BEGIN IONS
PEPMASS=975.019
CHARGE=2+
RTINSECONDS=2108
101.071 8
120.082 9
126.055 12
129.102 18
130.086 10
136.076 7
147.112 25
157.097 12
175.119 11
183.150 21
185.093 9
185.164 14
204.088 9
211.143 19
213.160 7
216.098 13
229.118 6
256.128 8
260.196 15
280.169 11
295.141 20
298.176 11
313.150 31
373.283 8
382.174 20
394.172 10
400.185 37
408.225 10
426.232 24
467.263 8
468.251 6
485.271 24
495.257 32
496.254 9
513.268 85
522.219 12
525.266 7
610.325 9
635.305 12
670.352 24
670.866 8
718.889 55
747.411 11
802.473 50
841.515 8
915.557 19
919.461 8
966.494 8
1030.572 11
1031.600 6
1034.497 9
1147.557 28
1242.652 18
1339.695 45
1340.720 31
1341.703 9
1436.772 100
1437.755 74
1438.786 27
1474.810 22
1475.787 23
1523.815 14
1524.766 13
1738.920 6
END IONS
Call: LPSQSPPPDDIPASSSLIK
How sure: almost certain, 99%
Also possible: none found
Mods: none; Explained intensity: 71%; Bonds covered: 12 of 18; Measured neutral mass: 1948.023 Da
Explained peaks:
- y1, 147.112
- y2, 260.196
- y3, 373.283
- y8, 802.473
- y9, 915.557
- y10, 1030.572
- y12, 1242.652
- y13, 1339.695
- y13^2, 670.352
- y14, 1436.772
- y14^2, 718.889
- y15, 1523.815
- y17, 1738.920
- b2, 211.143
- b3, 298.176
- b4, 426.232
- b5, 513.268
- b6, 610.325
- b9, 919.461
- b10, 1034.497
- b11, 1147.557
- y1-H2O, 129.102
- y1-NH3, 130.086
- b3-H2O, 280.169
- b4-H2O, 408.225
- b5-H2O, 495.257
- a2, 183.150
- a5, 485.271
- prec-NH3^2, 966.494
- internal PS-CO, 157.097
- internal PS, 185.093
- internal SQ, 216.098
- internal DI, 229.118
- internal PAS, 256.128
- internal PSQ-H2O, 295.141
- internal PSQ, 313.150
- internal PSQS, 400.185
- internal PPPDD, 522.219
- internal PPPDDI, 635.305
- Q immonium, 101.071

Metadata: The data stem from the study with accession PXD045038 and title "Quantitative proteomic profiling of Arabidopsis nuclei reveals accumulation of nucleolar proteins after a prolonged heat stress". The sample was sourced from Arabidopsis thaliana. Proteolysis was carried out with trypsin. Mass spectrometer: Q Exactive Plus.